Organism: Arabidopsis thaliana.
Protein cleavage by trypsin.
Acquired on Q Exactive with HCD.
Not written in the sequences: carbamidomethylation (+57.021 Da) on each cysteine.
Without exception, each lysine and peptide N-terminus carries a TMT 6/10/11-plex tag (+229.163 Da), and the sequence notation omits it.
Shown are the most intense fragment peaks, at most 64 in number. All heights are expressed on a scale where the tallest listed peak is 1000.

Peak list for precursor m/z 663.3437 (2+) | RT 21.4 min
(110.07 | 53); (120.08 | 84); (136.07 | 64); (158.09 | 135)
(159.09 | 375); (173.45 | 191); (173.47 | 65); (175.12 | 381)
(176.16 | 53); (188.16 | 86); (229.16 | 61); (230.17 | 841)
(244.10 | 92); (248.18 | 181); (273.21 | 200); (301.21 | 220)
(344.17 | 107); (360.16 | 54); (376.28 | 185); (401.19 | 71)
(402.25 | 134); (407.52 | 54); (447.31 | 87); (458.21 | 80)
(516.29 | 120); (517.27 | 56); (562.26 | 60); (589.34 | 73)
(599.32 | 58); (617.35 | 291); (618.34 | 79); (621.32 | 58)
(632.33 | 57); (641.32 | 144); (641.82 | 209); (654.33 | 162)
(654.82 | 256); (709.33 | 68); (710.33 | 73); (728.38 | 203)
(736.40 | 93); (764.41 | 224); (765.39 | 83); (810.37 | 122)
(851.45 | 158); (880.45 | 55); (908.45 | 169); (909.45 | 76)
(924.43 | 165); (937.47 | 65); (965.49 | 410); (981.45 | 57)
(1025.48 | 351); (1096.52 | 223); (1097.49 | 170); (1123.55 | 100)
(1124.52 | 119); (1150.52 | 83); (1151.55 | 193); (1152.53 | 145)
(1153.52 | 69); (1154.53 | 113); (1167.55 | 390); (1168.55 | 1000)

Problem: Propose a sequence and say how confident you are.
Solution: {"ATNTFSGGWR": "almost certain, 99%"}

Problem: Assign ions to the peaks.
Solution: immonium F (120.08), y(1)-NH3 (158.09), immonium W (159.09), y(1) (175.12), tag ion (230.17), a(1) (273.21), b(1) (301.21), y(2)-NH3 (344.17), y(3)-NH3 (401.19), y(4)-NH3 (458.21), b(3) (516.29), y(5) (562.26), b(4) (617.35), precursor-H2O++ (654.33), precursor-NH3++ (654.82), y(6) (709.33), b(5) (764.41), y(7) (810.37), b(6) (851.45), b(7) (908.45), y(8) (924.43), b(8) (965.49), y(9) (1025.48), b(9) (1151.55)